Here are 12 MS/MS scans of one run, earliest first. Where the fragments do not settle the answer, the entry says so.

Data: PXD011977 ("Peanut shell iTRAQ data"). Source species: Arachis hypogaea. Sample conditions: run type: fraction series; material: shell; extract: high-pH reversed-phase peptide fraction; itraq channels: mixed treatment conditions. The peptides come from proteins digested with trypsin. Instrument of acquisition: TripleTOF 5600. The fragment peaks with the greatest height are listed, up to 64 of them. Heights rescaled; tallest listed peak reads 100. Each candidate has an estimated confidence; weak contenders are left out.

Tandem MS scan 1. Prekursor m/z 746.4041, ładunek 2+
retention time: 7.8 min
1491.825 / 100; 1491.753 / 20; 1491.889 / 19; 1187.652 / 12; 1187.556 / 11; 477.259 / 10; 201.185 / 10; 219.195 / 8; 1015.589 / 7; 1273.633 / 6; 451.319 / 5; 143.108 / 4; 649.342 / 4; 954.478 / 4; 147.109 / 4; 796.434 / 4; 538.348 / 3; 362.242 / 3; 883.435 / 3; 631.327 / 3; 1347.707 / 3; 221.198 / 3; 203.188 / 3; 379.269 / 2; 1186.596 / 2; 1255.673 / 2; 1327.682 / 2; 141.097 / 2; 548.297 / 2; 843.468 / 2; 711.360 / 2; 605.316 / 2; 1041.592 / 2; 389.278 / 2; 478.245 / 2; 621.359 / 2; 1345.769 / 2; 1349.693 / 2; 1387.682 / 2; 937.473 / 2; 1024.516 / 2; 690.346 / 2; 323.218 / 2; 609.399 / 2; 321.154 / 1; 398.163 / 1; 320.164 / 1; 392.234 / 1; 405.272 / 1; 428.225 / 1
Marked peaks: parent+ at 1491.825, b2+ at 477.259, y1+ at 451.319, b4+ at 649.342, b7+ at 954.478, y2+ at 538.348, b6+ at 883.435, b4-H2O+ at 631.327, b3+ at 548.297
Peptide matches:
* [iTRAQ8plex]-GDATFSASK[iTRAQ8plex] | 85%

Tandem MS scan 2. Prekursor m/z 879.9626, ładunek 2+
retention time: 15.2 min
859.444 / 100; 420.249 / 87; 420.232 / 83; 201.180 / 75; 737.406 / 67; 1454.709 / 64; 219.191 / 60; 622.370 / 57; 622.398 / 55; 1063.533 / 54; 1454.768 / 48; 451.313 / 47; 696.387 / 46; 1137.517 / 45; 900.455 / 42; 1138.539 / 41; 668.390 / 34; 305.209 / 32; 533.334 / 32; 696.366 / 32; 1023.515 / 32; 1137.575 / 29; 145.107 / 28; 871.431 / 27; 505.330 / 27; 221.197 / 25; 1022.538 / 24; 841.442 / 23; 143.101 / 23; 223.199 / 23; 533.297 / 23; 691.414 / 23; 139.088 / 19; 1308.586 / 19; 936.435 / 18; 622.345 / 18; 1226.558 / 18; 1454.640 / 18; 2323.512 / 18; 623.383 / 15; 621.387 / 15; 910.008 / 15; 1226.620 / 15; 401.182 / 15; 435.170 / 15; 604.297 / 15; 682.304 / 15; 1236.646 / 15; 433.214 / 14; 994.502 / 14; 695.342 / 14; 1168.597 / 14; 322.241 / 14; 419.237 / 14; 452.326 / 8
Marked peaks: b4+ at 859.444, b1+ at 420.232, y4+ at 737.406, y3+ at 622.370, y6+ at 1063.533, y1+ at 451.313, b3+ at 696.387, b6+ at 1137.517, y5+ at 900.455, a3+ at 668.390, tag ion at 305.209, b2+ at 533.334, parent-NH3++ at 871.431, a2+ at 505.330, b4-H2O+ at 841.442, b8+ at 1308.586, y7+ at 1226.620
Peptide matches:
* [iTRAQ8plex]-DLYYYN[Deamidated]GNK[iTRAQ8plex] | 99%

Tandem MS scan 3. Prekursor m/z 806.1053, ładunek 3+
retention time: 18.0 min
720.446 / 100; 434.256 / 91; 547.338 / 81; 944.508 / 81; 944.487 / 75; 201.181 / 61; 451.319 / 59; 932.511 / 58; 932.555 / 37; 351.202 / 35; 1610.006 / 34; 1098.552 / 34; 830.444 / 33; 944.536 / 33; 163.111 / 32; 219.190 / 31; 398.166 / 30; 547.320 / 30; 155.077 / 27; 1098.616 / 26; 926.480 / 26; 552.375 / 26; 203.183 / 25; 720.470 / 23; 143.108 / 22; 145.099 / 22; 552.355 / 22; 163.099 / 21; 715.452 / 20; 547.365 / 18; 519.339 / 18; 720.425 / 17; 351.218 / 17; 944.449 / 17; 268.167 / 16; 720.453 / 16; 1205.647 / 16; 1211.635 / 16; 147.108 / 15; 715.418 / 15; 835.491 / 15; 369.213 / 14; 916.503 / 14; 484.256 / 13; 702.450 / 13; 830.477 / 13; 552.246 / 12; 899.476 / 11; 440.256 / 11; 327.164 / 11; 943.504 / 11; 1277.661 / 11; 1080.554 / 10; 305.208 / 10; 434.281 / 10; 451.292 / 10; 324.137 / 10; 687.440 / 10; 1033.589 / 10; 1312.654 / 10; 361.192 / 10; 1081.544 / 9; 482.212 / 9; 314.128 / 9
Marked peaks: b1+ at 434.256, b2+ at 547.338, b6+ at 944.508, y1+ at 451.319, b8+ at 1098.552, b5+ at 830.444, PAN[Deamidated]N internal at 398.166, b6-H2O+ at 926.480, y2+ at 552.375, a2+ at 519.339, PGL internal at 268.167, y4+ at 720.453, y9+ at 1205.647, b9+ at 1211.635, b4+ at 715.418, y5+ at 835.491, PGLT internal at 369.213, a6+ at 916.503, y4-H2O+ at 702.450, b8-H2O+ at 1080.554, y7+ at 1033.589, b8-NH3+ at 1081.544
Peptide matches:
* [iTRAQ8plex]-ELPAN[Deamidated]NPGLTATPDPATK[iTRAQ8plex] | 90%
* [iTRAQ8plex]-ELPANN[Deamidated]PGLTATPDPATK[iTRAQ8plex] | 5%

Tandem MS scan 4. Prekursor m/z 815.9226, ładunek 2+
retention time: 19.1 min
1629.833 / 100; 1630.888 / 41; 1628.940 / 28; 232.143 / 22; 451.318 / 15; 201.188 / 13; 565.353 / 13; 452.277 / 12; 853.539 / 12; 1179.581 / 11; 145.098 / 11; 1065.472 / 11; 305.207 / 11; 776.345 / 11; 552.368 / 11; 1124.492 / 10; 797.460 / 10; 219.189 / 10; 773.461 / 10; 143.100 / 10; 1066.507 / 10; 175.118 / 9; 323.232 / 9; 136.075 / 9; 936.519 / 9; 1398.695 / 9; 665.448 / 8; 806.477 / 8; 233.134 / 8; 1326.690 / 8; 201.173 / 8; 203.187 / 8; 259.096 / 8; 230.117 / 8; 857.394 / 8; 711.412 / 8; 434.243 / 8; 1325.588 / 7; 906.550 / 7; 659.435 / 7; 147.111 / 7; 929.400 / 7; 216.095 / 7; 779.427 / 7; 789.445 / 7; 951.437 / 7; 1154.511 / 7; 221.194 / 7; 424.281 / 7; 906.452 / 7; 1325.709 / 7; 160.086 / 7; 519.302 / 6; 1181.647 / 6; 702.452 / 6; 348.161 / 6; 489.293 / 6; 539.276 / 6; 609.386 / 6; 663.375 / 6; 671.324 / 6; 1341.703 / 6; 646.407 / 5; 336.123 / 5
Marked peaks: parent+ at 1629.833, y2+ at 232.143, b1+ at 452.277, y9+ at 1065.472, b4+ at 773.461, y1+ at 175.118, imm Y at 136.075, b5+ at 936.519, b9+ at 1398.695, a1+ at 424.281
Peptide matches:
* [iTRAQ8plex]-FLHAYPSYDGR selected as M+1 | 85%

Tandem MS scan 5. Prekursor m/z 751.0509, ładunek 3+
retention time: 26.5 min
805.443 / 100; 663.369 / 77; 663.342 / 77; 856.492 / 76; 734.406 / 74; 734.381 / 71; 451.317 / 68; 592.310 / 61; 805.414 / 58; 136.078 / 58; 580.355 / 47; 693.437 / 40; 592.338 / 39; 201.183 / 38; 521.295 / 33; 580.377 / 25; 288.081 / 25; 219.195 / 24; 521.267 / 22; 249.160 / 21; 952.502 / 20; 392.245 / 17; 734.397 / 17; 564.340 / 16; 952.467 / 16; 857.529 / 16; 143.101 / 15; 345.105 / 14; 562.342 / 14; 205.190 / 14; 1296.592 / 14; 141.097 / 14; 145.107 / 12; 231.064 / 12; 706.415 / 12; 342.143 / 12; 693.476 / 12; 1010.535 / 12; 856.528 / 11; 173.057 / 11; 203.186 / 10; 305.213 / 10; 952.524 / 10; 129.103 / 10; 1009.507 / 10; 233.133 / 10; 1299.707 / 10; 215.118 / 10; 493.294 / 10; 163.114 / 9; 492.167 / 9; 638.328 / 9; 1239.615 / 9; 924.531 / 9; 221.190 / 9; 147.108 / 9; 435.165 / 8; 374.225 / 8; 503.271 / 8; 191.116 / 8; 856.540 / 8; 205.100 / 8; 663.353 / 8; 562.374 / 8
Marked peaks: b6+ at 805.443, b4+ at 663.369, y4+ at 856.492, y1+ at 451.317, imm Y at 136.078, y2+ at 580.355, y3+ at 693.437, b2+ at 521.295, GN[Deamidated]D internal at 288.081, b7+ at 952.502, b1+ at 392.245, b5+ at 734.397, a3+ at 564.340, GN[Deamidated]DG internal at 345.105, y2-H2O+ at 562.342, b11+ at 1296.592, GN[Deamidated] internal at 173.057, tag ion at 305.213, b8+ at 1009.507, a2+ at 493.294, b2-H2O+ at 503.271
Peptide matches:
* [iTRAQ8plex]-SEAAAAFGN[Deamidated]DGVYLEK[iTRAQ8plex] | 85%
* [iTRAQ8plex]-SEAAAAFGNDGVYLEK[iTRAQ8plex] selected as M+1 | 10%

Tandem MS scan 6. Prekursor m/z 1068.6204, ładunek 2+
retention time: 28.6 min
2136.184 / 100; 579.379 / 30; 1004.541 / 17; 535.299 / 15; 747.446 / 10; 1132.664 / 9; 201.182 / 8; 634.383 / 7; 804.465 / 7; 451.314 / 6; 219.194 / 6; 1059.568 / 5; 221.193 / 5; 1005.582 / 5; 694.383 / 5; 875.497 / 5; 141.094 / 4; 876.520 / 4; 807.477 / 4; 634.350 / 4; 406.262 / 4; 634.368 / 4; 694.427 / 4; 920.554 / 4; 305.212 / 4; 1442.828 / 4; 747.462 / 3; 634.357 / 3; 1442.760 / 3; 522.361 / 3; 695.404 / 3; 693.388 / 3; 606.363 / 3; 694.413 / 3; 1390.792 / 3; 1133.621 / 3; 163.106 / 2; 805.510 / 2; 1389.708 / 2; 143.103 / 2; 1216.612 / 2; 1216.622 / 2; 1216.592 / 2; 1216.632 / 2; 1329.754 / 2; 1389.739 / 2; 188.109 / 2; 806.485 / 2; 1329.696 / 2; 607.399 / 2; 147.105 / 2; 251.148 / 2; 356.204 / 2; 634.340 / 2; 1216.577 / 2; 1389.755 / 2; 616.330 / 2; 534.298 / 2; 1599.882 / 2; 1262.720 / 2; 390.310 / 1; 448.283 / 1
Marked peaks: parent+ at 2136.184, y3+ at 579.379, b7+ at 1004.541, b2+ at 535.299, y8+ at 1132.664, b5+ at 804.465, y1+ at 451.314, b6+ at 875.497, y5+ at 807.477, b1+ at 406.262, b3+ at 634.368, y6+ at 920.554, tag ion at 305.212, b11+ at 1442.828, b4+ at 747.462, y2+ at 522.361, y4+ at 694.413, b9+ at 1216.632, b10+ at 1329.696, y11+ at 1389.755
Peptide matches:
* [iTRAQ8plex]-TEVLGAEPDLLN[Deamidated]GAK[iTRAQ8plex] | 90%

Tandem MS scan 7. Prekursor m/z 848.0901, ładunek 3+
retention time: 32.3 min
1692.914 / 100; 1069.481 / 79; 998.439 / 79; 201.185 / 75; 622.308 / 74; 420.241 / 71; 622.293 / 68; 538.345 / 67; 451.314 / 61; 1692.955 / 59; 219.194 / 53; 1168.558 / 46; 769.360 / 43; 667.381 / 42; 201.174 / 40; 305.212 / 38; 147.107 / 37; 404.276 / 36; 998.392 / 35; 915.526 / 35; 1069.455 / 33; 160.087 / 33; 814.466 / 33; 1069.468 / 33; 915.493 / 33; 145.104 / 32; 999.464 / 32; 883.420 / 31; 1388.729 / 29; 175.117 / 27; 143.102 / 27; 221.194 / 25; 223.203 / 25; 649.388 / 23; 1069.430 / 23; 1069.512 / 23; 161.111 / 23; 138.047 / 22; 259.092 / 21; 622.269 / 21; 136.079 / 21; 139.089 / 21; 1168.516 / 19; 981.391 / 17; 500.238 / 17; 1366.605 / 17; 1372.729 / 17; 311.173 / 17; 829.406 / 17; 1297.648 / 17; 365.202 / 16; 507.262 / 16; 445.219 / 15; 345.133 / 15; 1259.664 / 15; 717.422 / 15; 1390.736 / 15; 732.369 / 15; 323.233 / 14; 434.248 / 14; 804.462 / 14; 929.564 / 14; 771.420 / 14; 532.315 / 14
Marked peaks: b6+ at 998.439, b1+ at 420.241, b3+ at 622.293, y2+ at 538.345, y1+ at 451.314, b8+ at 1168.558, b4+ at 769.360, y3+ at 667.381, tag ion at 305.212, y4+ at 814.466, b7+ at 1069.468, y5+ at 915.493, b5+ at 883.420, y3-H2O+ at 649.388, b6-NH3+ at 981.391, b10-H2O+ at 1366.605, y9+ at 1372.729, b2+ at 507.262
Peptide matches:
* [iTRAQ8plex]-DSDFNDAVESQLTFESK[iTRAQ8plex] selected as M+2 | 95%

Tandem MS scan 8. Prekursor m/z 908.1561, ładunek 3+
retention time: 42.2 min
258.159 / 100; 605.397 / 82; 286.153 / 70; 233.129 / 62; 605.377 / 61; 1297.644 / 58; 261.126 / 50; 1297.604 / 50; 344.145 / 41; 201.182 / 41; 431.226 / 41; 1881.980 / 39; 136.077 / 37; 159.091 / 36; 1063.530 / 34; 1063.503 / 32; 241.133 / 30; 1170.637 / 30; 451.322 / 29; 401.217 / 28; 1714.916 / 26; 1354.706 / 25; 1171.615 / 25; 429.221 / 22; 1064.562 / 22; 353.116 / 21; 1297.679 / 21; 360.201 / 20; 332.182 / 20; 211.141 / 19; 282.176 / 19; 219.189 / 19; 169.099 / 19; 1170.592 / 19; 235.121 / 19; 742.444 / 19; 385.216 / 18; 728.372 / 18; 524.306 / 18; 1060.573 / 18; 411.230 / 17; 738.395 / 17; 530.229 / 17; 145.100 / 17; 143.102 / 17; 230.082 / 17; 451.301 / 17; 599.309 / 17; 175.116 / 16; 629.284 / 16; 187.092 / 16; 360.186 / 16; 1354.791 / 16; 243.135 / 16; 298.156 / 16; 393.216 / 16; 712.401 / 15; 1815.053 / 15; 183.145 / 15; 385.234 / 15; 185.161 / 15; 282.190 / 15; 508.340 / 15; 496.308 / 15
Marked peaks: a2+ at 258.159, y3+ at 605.397, b2+ at 286.153, IDD internal at 344.145, APYV internal at 431.226, y16+ at 1881.980, imm Y at 136.077, imm W at 159.091, y9+ at 1170.637, y1+ at 451.322, y4+ at 742.444, b3+ at 385.216, b6+ at 728.372, y2+ at 508.340
Peptide matches:
* WVVIDDLPAPYVAIGGAENHPGK[iTRAQ8plex] | 90%

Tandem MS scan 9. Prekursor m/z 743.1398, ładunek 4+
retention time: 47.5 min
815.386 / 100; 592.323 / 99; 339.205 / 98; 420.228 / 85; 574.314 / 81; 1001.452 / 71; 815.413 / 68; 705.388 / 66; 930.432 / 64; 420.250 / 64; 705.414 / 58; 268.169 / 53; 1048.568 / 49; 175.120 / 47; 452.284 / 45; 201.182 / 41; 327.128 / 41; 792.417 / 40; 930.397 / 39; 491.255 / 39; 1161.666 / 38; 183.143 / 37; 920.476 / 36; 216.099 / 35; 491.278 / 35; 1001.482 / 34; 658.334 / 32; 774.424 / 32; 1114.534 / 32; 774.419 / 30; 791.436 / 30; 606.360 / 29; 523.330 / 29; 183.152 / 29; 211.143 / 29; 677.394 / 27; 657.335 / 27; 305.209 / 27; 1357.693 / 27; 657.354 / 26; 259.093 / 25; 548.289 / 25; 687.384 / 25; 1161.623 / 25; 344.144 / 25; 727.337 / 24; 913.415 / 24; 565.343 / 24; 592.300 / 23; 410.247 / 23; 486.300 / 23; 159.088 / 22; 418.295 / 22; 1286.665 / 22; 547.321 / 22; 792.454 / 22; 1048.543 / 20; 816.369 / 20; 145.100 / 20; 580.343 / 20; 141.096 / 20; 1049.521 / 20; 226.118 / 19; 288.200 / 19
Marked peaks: b3+ at 592.323, QIP internal at 339.205, b3-H2O+ at 574.314, y9+ at 1001.452, y7+ at 815.413, y8+ at 930.432, b4+ at 705.414, b7+ at 1048.568, y1+ at 175.120, b2+ at 491.278, b5-H2O+ at 774.424, y10+ at 1114.534, PIGALA internal at 523.330, y5+ at 657.335, y13+ at 1357.693, b8+ at 1161.623, y6-NH3+ at 727.337, y8-NH3+ at 913.415, b5+ at 792.454
Peptide matches:
* [iTRAQ8plex]-DATISQQIPIGALATALAN[Deamidated]ASPEQQR | 98%

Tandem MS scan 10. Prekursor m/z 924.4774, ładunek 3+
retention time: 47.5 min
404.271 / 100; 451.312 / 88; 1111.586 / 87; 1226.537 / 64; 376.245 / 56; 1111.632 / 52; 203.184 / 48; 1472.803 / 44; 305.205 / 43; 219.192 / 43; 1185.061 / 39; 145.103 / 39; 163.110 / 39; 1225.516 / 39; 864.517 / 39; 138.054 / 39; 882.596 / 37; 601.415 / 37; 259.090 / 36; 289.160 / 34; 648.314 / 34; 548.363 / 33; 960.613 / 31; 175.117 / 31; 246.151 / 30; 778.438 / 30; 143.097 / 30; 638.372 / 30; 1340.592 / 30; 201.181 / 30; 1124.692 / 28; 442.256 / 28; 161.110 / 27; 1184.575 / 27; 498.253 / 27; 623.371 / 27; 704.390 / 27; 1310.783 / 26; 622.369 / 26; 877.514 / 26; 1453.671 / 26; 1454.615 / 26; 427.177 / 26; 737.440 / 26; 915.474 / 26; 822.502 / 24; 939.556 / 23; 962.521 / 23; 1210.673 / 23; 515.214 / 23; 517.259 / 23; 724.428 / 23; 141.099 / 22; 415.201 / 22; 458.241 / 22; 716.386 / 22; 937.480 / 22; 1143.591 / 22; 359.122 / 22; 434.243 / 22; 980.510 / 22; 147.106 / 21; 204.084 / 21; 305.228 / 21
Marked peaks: nothing assigned
Peptide matches: unknown

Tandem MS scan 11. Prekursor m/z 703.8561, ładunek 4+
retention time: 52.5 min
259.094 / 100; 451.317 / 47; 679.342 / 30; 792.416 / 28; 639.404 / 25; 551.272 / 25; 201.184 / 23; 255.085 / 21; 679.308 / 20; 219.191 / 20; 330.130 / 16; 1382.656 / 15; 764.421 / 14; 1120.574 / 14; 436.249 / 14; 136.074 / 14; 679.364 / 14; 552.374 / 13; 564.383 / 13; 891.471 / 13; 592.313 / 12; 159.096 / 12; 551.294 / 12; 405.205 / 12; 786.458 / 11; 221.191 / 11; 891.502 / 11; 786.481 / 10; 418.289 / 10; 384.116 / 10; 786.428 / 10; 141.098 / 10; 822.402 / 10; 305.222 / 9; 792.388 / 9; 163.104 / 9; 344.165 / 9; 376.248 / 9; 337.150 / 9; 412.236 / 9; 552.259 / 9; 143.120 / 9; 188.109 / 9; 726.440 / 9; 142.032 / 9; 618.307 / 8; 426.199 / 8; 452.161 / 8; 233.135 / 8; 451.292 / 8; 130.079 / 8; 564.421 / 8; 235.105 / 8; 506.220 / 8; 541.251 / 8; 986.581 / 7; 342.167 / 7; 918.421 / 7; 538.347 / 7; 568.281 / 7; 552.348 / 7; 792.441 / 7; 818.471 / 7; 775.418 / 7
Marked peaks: y1+ at 451.317, b3+ at 679.342, b4+ at 792.416, y3+ at 639.404, b2+ at 551.272, b9+ at 1382.656, b7+ at 1120.574, b1+ at 436.249, y2+ at 552.374, y4+ at 786.458, b5+ at 891.502, y6+ at 986.581
Peptide matches:
* [iTRAQ8plex]-MDQLVNDFDPSSTASIFSTK[iTRAQ8plex] selected as M+1 | 98%

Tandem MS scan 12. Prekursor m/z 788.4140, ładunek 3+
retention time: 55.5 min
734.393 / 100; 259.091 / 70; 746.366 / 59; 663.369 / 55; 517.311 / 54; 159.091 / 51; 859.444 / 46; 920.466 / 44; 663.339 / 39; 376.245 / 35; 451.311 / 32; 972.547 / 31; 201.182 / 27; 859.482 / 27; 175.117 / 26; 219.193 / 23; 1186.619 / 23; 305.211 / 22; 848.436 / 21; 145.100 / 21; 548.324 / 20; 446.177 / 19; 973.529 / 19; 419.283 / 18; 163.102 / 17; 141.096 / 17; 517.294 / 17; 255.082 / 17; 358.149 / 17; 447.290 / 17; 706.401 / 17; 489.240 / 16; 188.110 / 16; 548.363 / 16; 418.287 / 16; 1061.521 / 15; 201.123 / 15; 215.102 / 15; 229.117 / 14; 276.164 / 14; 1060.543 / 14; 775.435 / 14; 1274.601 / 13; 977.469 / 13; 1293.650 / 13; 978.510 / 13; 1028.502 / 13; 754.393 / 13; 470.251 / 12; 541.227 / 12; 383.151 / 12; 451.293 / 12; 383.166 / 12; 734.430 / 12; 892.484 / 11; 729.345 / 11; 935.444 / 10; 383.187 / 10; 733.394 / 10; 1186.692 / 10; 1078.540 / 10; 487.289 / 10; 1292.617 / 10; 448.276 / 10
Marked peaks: b5+ at 734.393, y7+ at 746.366, b4+ at 663.369, y5+ at 517.311, imm W at 159.091, y8+ at 859.444, b6+ at 920.466, y19+++ at 663.339, b1+ at 376.245, y9+ at 972.547, y1+ at 175.117, y11+ at 1186.619, tag ion at 305.211, b3+ at 548.324, a2+ at 419.283, b2+ at 447.290, a5+ at 706.401, y2+ at 276.164, b8-H2O+ at 1060.543, b10-H2O+ at 1274.601, y7-NH3+ at 729.345, b8+ at 1078.540, b10+ at 1292.617
Peptide matches:
* [iTRAQ8plex]-AATDAWGTVDVLINN[Deamidated]AGITR | 95%